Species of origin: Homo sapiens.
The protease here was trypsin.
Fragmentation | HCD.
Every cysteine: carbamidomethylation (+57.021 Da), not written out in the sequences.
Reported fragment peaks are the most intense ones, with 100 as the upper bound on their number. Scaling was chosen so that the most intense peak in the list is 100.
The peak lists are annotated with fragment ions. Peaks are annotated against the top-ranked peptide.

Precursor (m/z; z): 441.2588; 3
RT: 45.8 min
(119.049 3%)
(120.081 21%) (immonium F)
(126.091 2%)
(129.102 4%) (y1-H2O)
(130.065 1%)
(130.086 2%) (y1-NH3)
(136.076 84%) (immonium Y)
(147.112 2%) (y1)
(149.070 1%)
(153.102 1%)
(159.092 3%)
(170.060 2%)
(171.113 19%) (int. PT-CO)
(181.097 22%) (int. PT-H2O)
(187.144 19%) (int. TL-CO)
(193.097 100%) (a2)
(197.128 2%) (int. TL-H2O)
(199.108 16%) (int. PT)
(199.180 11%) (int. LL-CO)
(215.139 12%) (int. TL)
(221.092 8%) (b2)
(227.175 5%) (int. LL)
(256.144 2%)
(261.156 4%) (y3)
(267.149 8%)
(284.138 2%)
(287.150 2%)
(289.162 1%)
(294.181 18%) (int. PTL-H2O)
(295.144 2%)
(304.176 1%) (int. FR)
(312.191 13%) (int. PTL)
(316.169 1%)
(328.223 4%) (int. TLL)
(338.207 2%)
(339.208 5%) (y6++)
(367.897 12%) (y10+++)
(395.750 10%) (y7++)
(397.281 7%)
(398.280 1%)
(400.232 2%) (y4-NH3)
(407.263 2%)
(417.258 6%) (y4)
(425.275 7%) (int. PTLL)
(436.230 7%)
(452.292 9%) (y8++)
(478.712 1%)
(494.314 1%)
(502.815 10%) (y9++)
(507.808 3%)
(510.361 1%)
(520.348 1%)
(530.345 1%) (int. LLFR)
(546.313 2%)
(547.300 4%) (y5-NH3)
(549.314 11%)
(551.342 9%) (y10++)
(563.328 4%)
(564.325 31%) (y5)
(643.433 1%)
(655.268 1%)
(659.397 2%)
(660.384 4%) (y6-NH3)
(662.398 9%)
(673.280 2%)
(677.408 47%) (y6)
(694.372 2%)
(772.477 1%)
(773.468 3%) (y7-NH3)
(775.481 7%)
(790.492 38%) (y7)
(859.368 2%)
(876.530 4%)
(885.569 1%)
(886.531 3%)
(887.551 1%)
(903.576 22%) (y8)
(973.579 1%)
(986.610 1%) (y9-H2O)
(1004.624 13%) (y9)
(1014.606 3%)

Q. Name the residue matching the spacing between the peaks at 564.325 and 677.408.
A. Delta = 113.083; match: leucine or isoleucine (L/I) (residue mass 113.084).

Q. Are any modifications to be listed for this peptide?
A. The answer is no.

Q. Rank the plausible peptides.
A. {"GYPTLLLFRGGK": "very high"}